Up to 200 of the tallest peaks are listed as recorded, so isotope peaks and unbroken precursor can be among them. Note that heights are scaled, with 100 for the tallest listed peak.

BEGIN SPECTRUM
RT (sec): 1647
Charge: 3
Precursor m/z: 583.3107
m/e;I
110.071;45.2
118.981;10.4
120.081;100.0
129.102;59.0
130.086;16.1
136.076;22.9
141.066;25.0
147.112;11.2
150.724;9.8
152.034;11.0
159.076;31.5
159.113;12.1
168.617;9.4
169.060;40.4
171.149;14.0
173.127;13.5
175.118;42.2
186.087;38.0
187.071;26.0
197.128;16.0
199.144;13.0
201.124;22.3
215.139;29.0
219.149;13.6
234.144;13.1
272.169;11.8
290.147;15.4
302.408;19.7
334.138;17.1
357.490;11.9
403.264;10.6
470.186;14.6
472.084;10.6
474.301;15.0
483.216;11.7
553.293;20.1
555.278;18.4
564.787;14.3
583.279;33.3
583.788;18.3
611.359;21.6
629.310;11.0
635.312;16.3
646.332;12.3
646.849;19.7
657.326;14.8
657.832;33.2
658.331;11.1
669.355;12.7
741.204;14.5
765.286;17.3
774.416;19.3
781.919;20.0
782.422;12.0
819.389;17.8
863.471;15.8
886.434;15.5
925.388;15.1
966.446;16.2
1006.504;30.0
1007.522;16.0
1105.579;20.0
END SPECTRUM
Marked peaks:
mz,ion
147.112,y1+ +K
403.264,y3+ +K(+57.02)A
474.301,y4+ +A
611.359,y5+ +H
774.416,y6+ +Y
1006.504,y8+ +TM
1105.579,y9+ +V
553.293,y9++
646.332,y11++ +SV
781.919,y14++ +GTL
186.087,b2+ +GQ
129.102,y1-H2O+
130.086,y1-NH3+
201.124,y2-NH3+
169.060,b2-NH3+
110.071,imm. H
136.076,imm. Y
782.422,y14++ iso1
Hits:
  GQGTLSVVTMYHAK(+57.02)AK: 75%
Precursor neutral mass: 1746.910 Da

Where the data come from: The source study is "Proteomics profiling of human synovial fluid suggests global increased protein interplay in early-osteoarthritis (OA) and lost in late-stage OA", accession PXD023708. organism=Homo sapiens. Sample details: material: synovial fluid; clinical group: knee osteoarthritis. Protein cleavage by trypsin. Measured on Q Exactive HF-X (HCD).